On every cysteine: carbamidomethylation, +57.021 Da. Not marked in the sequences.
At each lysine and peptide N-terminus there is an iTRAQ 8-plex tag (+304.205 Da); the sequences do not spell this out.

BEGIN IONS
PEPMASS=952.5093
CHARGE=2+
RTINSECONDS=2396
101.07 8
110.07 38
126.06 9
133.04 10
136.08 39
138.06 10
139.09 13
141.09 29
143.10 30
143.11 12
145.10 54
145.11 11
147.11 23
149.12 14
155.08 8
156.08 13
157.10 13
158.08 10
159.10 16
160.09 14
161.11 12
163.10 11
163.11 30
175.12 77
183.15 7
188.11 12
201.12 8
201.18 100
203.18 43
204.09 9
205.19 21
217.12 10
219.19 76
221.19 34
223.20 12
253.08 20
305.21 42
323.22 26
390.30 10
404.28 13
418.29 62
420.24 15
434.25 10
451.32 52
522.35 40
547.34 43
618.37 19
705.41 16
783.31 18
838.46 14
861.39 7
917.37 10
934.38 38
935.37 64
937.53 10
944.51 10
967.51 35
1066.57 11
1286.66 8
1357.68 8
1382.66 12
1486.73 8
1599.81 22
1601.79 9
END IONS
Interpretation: LEASFDVSNDAK
Chance of being right: 99%
Monoisotopic mass: 1903.0148 Da; Error: -5.7 ppm; Backbone bonds with an ion: 8 of 11; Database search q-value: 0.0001; Termini: one end was not made by the enzyme; Residues the ladder does not order: F5-D6, S8-D10
Matched peaks: 390.30 (a1) | 418.29 (b1) | 451.32 (y1) | 522.35 (y2) | 547.34 (b2) | 618.37 (b3) | 705.41 (b4) | 838.46 (y5) | 937.53 (y6) | 967.51 (b6) | 1066.57 (b7) | 1286.66 (y9) | 1357.68 (y10) | 1382.66 (b10) | 1486.73 (y11)

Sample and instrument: Sample organism: Penaeus vannamei. Conditions of this sample: material: hepatopancreas; treatment: white spot syndrome virus infection; time: 12 h post infection. The digesting enzyme was trypsin. Measured on Q Exactive HF.